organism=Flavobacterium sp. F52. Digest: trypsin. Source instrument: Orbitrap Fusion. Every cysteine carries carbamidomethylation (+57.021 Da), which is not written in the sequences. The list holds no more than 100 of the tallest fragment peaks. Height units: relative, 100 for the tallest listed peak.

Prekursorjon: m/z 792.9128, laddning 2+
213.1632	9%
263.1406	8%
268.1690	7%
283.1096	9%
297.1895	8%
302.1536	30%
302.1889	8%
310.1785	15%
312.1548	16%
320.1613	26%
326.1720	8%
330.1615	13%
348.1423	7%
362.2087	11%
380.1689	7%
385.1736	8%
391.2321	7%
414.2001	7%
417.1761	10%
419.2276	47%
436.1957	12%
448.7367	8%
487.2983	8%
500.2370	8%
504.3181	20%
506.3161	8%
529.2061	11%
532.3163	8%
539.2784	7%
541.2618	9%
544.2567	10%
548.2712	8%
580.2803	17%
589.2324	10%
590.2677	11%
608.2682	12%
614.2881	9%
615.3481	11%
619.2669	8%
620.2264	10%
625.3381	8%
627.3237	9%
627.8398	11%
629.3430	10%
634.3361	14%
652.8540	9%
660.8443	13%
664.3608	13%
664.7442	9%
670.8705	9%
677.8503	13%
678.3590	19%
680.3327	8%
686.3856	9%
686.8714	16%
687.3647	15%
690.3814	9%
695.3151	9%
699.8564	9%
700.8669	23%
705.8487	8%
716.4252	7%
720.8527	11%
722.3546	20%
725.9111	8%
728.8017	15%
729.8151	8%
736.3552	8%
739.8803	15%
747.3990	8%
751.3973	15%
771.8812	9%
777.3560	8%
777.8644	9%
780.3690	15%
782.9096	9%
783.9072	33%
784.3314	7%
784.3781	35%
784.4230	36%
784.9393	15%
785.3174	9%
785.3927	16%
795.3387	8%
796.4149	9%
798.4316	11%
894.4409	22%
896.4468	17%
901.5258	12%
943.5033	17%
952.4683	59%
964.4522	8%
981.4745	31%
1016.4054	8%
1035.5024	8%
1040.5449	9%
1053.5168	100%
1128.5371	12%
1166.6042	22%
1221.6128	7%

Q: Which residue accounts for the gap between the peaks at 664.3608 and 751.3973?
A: The residue matching the gap of 87.0365 is serine (S), residue mass 87.0320.

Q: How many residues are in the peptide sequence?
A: 16 residues long.

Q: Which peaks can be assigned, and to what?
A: 310.1785 = y2 +YK | 664.3608 = y6 | 751.3973 = y7 +S | 952.4683 = y10 +GGS | 1053.5168 = y11 +T | 1166.6042 = y12 +L | 320.1613 = b3 +FTA | 419.2276 = b4 +V | 532.3163 = b5 +L | 690.3814 = b7 +TG | 747.3990 = b8 +G | 1035.5024 = y11-H2O | 302.1536 = b3-H2O | 615.3481 = b6-H2O | 391.2321 = a4 | 504.3181 = a5 | 783.9072 = parent-H2O++

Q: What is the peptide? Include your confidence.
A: FTAVLTGGSSPSGIYK
Confidence: very strong, 99%

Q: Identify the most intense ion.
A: m/z 1053.5168 corresponds to y11, i.e. the last 11 residues (TGGSSPSGIYK), charge 1+.